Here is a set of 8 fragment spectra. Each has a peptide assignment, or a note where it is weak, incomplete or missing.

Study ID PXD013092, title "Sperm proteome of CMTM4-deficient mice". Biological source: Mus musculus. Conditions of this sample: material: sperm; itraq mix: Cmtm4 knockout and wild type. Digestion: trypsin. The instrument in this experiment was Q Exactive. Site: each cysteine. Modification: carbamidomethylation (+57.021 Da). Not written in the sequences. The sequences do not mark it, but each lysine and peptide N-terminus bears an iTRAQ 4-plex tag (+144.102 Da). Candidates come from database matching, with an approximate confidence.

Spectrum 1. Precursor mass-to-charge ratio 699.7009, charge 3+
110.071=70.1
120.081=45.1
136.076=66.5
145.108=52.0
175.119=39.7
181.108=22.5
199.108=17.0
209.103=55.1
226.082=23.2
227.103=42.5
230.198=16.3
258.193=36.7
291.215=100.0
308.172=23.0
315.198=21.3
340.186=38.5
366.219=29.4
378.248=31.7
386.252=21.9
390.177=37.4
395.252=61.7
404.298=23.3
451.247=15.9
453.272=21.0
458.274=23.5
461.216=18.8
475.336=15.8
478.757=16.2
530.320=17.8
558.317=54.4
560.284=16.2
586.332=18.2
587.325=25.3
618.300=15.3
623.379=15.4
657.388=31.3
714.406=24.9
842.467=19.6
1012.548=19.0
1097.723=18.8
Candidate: IHYVGQNEPELLVAHAY
Assignment confidence: 99%
Protein: Heme oxygenase 2 (Hmox2, O70252)
Protein's organism: Mus musculus
Peak assignments: y3 (390.18); y4 (461.22); y5 (560.28); y9 (1012.55); b1 (258.19); b2 (395.25); b3 (558.32); b4 (657.39); b5 (714.41); b6 (842.47); b7++ (478.76); a1 (230.20); a3 (530.32); internal AH-CO (181.11); internal EP-CO (199.11); internal AH (209.10); internal EP (227.10); internal VAH (308.17); internal PEL (340.19); internal PELL (453.27); internal PELLVA (623.38); immonium H (110.07); immonium Y (136.08); tag ion (145.11)

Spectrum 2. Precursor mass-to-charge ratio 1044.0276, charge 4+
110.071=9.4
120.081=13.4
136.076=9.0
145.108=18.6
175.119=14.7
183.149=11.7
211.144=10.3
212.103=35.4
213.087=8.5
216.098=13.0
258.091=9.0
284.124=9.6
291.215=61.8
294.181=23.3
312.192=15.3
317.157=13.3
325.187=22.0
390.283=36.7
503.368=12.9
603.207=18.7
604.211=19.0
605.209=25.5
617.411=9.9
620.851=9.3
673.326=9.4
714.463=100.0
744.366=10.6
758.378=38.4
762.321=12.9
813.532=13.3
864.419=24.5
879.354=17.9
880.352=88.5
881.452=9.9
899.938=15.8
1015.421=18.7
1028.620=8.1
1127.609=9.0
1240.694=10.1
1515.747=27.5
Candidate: QTRPVQSWLCDPDAMEQGDTPLTMLQSQVPNIVK selected as M+2
Assignment confidence: 85%
Protein: Cullin-associated NEDD8-dissociated protein 1 (Cand1, Q6ZQ38)
Protein's organism: Mus musculus
Peak assignments: y1 (291.22); y2 (390.28); y3 (503.37); y4 (617.41); y5 (714.46); y6 (813.53); y8 (1028.62); b8 (1127.61); b9 (1240.69); b9++ (620.85); b11 (1515.75); b11++ (758.38); b13++ (864.42); b14++ (899.94); internal PL-CO (183.15); internal PL (211.14); internal PN (212.10); internal DP (213.09); internal QS (216.10); internal PDA (284.12); internal TPL-H2O (294.18); internal TPL (312.19); internal PVQ (325.19); tag ion (145.11)

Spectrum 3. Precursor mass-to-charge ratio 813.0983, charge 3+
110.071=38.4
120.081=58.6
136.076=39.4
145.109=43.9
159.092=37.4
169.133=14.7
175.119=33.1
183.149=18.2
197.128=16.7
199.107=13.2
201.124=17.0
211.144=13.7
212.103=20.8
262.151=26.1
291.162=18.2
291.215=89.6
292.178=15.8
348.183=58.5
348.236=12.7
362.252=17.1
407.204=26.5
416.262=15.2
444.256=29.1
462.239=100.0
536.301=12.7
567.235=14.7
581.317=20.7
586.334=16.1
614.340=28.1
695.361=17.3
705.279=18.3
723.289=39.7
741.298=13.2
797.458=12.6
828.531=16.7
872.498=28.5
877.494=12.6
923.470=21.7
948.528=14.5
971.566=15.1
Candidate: HCPPSLSAATATQVPIQYPVR
Assignment confidence: 30%
Peak assignments: y1 (175.12); y7 (872.50); y8 (971.57); immonium H (110.07); immonium Y (136.08); tag ion (145.11)

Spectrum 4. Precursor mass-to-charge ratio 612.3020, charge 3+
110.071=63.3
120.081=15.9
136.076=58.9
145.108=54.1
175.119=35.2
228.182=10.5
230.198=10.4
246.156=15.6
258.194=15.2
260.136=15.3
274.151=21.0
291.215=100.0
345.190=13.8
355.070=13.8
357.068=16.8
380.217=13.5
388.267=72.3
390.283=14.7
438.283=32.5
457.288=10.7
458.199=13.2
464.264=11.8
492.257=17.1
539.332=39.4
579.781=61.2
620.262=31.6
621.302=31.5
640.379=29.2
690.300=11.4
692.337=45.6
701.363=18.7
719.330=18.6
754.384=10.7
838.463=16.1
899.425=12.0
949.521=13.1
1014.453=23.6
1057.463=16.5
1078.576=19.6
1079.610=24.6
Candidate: EAFEAYSDHTTFK selected as M+1
Assignment confidence: 99%
Protein: Plexin-B2 (Plxnb2, B2RXS4)
Protein's organism: Mus musculus
Peak assignments: y1 (291.22); y2 (438.28); y3 (539.33); y4 (640.38); b1 (274.15); b2 (345.19); b3 (492.26); b4 (621.30); b5 (692.34); b8 (1057.46); y5-H2O++ (380.22); a1 (246.16); a3 (464.26); immonium H (110.07); immonium F (120.08); immonium Y (136.08); tag ion (145.11)

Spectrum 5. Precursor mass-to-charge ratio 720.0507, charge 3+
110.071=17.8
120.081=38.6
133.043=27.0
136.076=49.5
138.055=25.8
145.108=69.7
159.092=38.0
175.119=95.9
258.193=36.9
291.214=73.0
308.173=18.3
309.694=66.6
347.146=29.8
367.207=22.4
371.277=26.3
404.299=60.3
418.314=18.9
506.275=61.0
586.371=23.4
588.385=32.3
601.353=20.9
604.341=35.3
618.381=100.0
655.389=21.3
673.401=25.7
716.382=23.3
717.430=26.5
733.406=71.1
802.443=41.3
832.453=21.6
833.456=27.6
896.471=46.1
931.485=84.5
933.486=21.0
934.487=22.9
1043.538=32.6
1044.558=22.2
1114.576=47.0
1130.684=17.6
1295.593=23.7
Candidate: LITNSEEIAFYN(deam)GNKR
Assignment confidence: 99%
Protein: ATP-binding cassette sub-family D member 3 (Abcd3, P55096)
Protein's organism: Mus musculus
Peak assignments: y1 (175.12); y4 (618.38); y4++ (309.69); y5 (733.41); y5++ (367.21); y6 (896.47); y7 (1043.54); y8 (1114.58); b1 (258.19); b2 (371.28); b4 (586.37); b5 (673.40); b6 (802.44); b7 (931.49); y4-NH3 (601.35); y5-NH3 (716.38); b5-H2O (655.39); immonium F (120.08); immonium Y (136.08); tag ion (145.11)

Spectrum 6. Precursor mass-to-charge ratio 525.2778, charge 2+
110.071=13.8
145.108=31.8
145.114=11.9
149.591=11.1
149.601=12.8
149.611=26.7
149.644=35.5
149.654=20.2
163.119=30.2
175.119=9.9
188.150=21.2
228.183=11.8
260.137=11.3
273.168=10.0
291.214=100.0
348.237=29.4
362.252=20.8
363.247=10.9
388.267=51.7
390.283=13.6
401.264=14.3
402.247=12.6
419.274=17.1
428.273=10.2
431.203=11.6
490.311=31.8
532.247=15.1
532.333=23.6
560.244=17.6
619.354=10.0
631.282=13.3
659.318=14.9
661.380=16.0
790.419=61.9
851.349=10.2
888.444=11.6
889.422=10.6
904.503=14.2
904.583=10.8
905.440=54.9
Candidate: N(deam)GNEAQK
Assignment confidence: 99%
Protein: Isovaleryl-CoA dehydrogenase, mitochondrial (Ivd, Q9JHI5)
Protein's organism: Mus musculus
Peak assignments: y1 (291.21); y2 (419.27); y3 (490.31); y4 (619.35); y6 (790.42); b1 (260.14); b3 (431.20); b4 (560.24); b5 (631.28); y2-H2O (401.26); y2-NH3 (402.25); a4 (532.25); tag ion (145.11)

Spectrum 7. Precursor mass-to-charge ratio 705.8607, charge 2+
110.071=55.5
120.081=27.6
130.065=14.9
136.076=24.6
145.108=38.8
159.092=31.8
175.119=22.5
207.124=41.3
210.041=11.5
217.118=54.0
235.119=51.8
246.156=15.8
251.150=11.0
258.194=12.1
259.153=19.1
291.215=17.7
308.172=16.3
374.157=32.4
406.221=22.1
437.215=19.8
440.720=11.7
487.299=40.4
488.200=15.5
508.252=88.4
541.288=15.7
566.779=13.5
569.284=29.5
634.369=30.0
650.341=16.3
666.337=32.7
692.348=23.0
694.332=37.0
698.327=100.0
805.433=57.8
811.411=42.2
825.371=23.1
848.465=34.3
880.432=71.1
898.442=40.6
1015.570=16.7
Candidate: NFYELSPHIF
Assignment confidence: 99%
Protein: Unconventional myosin-Ib (Myo1b, P46735)
Protein's organism: Mus musculus
Peak assignments: b1 (259.15); b2 (406.22); b3 (569.28); b4 (698.33); b5 (811.41); b6 (898.44); b8++ (566.78); b6-H2O (880.43); a3 (541.29); immonium H (110.07); immonium F (120.08); immonium Y (136.08); tag ion (145.11)

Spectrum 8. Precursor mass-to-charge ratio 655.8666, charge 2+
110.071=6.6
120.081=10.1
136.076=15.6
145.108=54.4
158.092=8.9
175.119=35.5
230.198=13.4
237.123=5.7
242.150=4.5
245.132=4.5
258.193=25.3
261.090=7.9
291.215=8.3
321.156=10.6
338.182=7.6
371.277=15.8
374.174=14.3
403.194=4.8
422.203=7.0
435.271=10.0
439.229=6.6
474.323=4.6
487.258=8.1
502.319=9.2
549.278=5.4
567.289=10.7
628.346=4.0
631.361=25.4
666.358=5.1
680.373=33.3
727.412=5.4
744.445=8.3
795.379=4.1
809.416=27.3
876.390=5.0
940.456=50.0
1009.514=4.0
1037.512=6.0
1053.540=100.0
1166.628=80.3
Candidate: ILMELQTYR
Assignment confidence: 99%
Protein: Pyruvate dehydrogenase E1 component subunit alpha, somatic form, mitochondrial (Pdha1, P35486)
Protein's organism: Mus musculus
Peak assignments: y1 (175.12); y2 (338.18); y3 (439.23); y4 (567.29); y5 (680.37); y6 (809.42); y7 (940.46); y8 (1053.54); b1 (258.19); b2 (371.28); b3 (502.32); b4 (631.36); b5 (744.45); y1-NH3 (158.09); y2-NH3 (321.16); y3-NH3 (422.20); y4-H2O (549.28); a1 (230.20); a3 (474.32); internal LQ (242.15); internal LM (245.13); internal ME (261.09); internal LME (374.17); internal LMEL (487.26); immonium Y (136.08); tag ion (145.11)